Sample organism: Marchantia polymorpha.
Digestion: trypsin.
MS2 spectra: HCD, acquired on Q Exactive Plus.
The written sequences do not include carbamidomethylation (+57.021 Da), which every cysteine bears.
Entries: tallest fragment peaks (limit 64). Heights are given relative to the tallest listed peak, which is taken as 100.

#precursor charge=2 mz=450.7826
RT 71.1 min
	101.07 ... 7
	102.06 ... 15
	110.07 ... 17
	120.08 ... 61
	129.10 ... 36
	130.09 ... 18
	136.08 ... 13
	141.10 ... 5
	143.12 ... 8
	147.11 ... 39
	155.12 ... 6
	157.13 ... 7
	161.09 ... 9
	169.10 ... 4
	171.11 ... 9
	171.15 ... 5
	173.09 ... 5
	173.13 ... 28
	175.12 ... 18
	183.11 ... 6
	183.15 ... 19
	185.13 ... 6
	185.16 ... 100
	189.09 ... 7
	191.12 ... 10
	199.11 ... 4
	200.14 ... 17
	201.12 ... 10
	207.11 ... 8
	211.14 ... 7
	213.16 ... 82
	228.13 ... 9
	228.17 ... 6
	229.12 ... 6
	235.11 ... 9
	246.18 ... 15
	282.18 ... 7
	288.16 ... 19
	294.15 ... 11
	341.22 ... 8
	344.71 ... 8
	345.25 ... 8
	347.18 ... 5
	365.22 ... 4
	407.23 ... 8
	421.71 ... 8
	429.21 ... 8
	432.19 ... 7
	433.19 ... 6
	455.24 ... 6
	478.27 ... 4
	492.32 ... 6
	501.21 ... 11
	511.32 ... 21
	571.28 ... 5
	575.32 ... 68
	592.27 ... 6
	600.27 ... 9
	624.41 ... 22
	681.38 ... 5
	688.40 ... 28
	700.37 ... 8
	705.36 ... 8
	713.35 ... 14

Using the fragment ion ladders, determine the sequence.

The precursor ion at m/z 450.7826 carries charge 2+, so its neutral mass is 899.551 Da.

The y ladder begins at 19.018 (water plus a proton) and is read from the C-terminus:
y1 147.11: +128.09 = K
y2 294.15: +147.04 = M(+15.99)
y3 407.23: +113.08 = L/I
y4 478.27: +71.04 = A
y5 575.32: +97.05 = P
y6 688.40: +113.08 = L/I
Final y -> MH+: 212.16 = maybe L/I + V; order not shown

Result: [212.16 Da]LPALM[+15.9949]K, incomplete where a mass is shown. L is written for L/I.

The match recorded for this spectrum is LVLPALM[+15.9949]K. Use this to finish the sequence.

Gap 212.16 -> LV (212.152)
Whole peptide: calculated 899.551 Da, measured 899.551.

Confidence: almost certain, 99%
Annotation: 147.11 = y1, 294.15 = y2, 407.23 = y3, 478.27 = y4, 575.32 = y5, 288.16 = y5^2, 688.40 = y6, 344.71 = y6^2, 213.16 = b2, 129.10 = y1-18, 130.09 = y1-17, 511.32 = y5-64, 624.41 = y6-64, 185.16 = a2, 141.10 = int(PA-28), 157.13 = int(AL-28), 169.10 = int(PA), 183.15 = int(LP-28), 185.13 = int(AL), 211.14 = int(LP), 282.18 = int(LPA), 429.21 = int(PALM[+15.9949])